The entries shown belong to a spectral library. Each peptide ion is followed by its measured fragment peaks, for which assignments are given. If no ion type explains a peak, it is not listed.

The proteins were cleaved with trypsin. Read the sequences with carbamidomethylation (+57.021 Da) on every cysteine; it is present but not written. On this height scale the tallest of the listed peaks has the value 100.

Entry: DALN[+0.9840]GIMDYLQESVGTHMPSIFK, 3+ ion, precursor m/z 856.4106
187.072 29 b2
286.140 19 LN[+0.9840]G internal
294.182 31 y2
300.154 14 b3
410.139 14 MDY internal
472.202 15 b5
591.352 87 y5
722.388 29 y6
859.450 14 y7
1017.518 43 y9
1203.623 41 y11
1332.661 36 y12
1443.696 12 y13-NH3
1460.724 16 y13
1982.934 100 y17
2268.093 44 y20
Match probability: 0.95